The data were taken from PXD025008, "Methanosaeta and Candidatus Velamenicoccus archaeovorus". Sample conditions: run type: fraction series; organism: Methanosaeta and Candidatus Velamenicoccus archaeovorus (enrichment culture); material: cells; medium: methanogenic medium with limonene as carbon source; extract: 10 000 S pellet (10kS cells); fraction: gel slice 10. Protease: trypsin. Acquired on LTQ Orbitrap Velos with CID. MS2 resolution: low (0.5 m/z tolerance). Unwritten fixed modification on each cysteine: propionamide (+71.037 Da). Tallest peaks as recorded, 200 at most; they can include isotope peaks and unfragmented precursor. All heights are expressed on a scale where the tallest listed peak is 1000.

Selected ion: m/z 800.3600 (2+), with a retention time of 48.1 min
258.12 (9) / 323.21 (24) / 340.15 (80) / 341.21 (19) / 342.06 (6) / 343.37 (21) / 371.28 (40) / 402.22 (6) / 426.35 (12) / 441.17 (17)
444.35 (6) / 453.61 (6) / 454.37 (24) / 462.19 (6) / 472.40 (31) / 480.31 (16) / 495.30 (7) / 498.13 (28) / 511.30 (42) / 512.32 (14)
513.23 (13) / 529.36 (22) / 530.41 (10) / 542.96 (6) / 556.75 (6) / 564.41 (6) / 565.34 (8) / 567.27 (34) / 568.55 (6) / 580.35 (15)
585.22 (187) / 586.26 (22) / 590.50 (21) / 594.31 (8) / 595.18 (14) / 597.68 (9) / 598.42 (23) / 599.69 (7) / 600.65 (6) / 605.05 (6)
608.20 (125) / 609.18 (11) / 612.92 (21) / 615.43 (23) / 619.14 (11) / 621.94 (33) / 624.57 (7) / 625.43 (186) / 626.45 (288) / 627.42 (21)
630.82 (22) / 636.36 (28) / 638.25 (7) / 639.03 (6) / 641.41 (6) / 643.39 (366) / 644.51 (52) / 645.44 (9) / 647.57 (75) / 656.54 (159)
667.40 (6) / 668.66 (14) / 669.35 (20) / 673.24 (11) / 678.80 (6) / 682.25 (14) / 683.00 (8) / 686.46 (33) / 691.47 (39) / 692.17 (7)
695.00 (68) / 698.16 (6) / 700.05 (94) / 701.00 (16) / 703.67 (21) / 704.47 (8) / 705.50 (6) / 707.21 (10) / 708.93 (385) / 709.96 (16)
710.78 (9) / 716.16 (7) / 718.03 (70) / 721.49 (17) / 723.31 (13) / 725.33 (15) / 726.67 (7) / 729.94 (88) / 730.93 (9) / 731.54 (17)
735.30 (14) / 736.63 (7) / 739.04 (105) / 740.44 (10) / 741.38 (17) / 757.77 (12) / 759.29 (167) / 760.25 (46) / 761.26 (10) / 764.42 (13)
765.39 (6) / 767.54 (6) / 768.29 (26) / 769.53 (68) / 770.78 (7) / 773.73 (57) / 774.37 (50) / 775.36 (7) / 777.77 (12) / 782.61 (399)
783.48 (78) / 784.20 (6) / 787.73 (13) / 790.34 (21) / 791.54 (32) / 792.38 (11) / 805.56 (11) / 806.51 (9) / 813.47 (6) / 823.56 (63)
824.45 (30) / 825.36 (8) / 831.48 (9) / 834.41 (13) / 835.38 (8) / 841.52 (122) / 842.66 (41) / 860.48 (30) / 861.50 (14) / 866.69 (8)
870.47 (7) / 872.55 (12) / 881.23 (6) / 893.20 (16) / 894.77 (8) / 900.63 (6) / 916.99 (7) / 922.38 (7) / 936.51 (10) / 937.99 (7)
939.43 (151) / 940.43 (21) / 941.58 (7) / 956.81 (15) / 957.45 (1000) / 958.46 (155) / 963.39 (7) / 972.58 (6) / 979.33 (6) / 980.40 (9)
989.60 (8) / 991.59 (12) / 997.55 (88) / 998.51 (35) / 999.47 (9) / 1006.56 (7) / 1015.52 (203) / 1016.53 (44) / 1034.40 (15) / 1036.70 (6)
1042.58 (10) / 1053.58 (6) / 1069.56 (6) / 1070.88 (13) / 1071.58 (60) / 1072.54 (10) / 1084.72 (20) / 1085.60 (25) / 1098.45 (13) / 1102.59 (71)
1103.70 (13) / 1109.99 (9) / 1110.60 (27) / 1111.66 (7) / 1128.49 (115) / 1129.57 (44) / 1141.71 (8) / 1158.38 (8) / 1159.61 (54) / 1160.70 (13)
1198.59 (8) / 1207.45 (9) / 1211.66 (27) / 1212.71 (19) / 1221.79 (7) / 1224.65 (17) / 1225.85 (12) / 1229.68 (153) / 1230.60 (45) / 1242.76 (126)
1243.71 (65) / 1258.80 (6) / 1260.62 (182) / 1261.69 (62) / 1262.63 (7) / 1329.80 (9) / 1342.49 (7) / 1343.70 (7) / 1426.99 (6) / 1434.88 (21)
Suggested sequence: ISGLTGNPTCSGTCF
Match confidence: firm
Calculated mass: 1598.7069 Da; Mass error: -0.9 ppm; Order taken from the database: I1-L4, C14-F15
Assigned peaks: 957.45: y8 | 643.39: b7 | 626.45: b7-NH3 | 1015.52: b10 | 585.22: y5 | 625.43: b7-H2O | 1260.62: b13 | 759.29: y6 | 958.46: y8 M+1 | 1229.68: y11 | 939.43: y8-H2O | 1242.76: b13-H2O | 841.52: b9 | 1128.49: y10 | 997.55: b10-H2O | 340.15: y2 | 1102.59: b11 | 823.56: b9-H2O | 1261.69: b13 M+1 | 1071.58: y9 | 1159.61: b12 | 644.51: b7 M+1 | 760.25: y6 M+1 | 1230.60: y11 M+1 | 1016.53: b10 M+1 | 1129.57: y10 M+1 | 511.30: b6-H2O | 842.66: b9 M+1 | 371.28: b4 | 567.27: y5-H2O | 472.40: b5 | 860.48: y7 | 498.13: y4 | 1085.60: b11-NH3 | 454.37: b5-H2O | 615.43: a7 | 586.26: y5 M+1 | 529.36: b6 | 627.42: b7-NH3 M+1 | 940.43: y8-H2O M+1 | 512.32: b6-H2O M+1 | 861.50: y7 M+1 | 1103.70: b11 M+1 | 1160.70: b12 M+1 | 1072.54: y9 M+1 | 530.41: b6 M+1